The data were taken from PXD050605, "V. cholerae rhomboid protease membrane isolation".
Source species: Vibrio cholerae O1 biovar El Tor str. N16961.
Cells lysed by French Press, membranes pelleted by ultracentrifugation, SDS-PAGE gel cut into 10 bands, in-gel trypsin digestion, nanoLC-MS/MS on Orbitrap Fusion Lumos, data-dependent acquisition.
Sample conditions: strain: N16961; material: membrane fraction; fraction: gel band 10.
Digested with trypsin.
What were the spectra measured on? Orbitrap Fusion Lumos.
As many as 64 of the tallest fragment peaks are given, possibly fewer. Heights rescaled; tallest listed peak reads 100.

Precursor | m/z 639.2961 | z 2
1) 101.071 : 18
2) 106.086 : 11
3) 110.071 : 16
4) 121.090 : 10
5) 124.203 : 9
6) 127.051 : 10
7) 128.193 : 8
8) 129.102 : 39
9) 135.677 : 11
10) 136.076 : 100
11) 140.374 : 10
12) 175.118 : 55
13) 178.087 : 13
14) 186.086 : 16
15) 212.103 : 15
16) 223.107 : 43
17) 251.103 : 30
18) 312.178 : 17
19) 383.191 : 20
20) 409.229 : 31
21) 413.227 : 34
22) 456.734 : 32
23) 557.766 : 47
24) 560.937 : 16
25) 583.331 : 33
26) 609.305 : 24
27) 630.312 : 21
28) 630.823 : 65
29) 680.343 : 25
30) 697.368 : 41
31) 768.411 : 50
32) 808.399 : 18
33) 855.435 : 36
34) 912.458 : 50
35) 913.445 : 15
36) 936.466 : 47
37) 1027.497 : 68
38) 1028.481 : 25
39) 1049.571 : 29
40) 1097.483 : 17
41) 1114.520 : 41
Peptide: YSDGSANGLTHR - 99%
Mods: none
Monoisotopic mass: 1276.5796 Da
Precursor mass error: -1.5 ppm
Explained intensity: 62%
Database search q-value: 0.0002
Taxon: Vibrio cholerae
Observed mass: 1276.578 Da
Order not fixed by the main ion series: G8-L9
Fragment matches: {"Imm-H": 110.071, "Imm-Y": 136.076, "y1": 175.118, "int AN": 186.086, "a2": 223.107, "b2": 251.103, "y2": 312.178, "y3": 413.227, "y9²⁺": 456.734, "y11²⁺": 557.766, "y5": 583.331, "y6-NH3": 680.343, "y6": 697.368, "y7": 768.411, "y8": 855.435, "y9": 912.458, "y10": 1027.497, "y11-NH3": 1097.483, "y11": 1114.520}